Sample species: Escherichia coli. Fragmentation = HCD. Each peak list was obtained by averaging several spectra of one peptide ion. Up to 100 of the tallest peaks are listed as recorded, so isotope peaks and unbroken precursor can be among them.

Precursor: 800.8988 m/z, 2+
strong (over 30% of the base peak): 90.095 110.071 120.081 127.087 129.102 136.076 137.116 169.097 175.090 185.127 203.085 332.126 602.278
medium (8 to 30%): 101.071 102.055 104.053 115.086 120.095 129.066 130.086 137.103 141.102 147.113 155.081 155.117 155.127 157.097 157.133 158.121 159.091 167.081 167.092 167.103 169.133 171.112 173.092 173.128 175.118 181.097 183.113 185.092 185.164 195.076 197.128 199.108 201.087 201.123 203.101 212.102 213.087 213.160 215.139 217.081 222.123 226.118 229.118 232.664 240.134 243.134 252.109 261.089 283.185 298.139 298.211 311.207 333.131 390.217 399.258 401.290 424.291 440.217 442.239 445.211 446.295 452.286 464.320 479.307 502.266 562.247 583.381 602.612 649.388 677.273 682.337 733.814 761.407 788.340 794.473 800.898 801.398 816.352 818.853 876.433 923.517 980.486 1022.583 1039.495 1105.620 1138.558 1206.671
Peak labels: {"102.055": "imm E", "104.053": "imm M", "136.076": "imm Y", "175.090": "a2", "185.127": "y1", "203.085": "b2", "332.126": "b3", "333.131": "b3 M+1", "390.217": "y6++", "445.211": "b4", "464.320": "y3", "800.898": "p++", "801.398": "p++ M+1"}
Assignment: AMEIVYDEADLR[Label:13C(6)15N(4)]R[Label:13C(6)15N(4)] (confidence 0.98)
Modified residues: a heavy SILAC label on R12 and a heavy SILAC label on R13
Formula: C55[13C]12H109N11[15N]8O23S
Calculated mass: 1599.7830 Da
Explained intensity: 25%
Protein's organism: Escherichia coli
Order taken from the database: A1-M2, V5-D7, E8-D10, L11-R12